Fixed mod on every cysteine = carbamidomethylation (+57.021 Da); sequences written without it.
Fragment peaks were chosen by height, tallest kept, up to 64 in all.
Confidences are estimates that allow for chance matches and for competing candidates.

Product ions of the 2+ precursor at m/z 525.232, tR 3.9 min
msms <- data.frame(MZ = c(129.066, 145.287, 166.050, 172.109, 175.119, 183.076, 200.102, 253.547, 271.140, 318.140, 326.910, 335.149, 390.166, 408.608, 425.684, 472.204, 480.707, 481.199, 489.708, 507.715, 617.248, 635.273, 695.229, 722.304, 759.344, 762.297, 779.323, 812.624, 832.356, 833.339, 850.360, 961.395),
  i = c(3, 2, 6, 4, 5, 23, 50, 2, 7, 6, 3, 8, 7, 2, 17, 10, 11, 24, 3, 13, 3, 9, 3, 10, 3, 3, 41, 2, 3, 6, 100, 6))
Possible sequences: {"AQAGSYHCR": "near certain, 99%"}
Modified residues: only the fixed ones; Backbone bonds with an ion: 7 of 8; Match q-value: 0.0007; Source protein: Sialic acid binding Ig like lectin 1 (Siglec1, A0ABK0M248); Measured neutral mass: 1048.449 Da
What each peak is: [(129.066, "internal AG"), (172.109, "a2"), (175.119, "y1"), (183.076, "b2-NH3"), (200.102, "b2"), (271.140, "b3"), (318.140, "y4(2+)"), (335.149, "y2"), (390.166, "y6(2+)"), (425.684, "y7(2+)"), (472.204, "y3"), (480.707, "y8-H2O(2+)"), (481.199, "y8-NH3(2+)"), (635.273, "y4"), (722.304, "y5"), (762.297, "y6-NH3"), (779.323, "y6"), (832.356, "y7-H2O"), (833.339, "y7-NH3"), (850.360, "y7"), (961.395, "y8-NH3")]

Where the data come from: The sample was sourced from Rattus norvegicus. Recorded for this sample: material: decellularized polycaprolactone fiber reinforced biotube. The digestion used trypsin. Tandem mass spectra were obtained on Orbitrap Fusion by means of HCD fragmentation.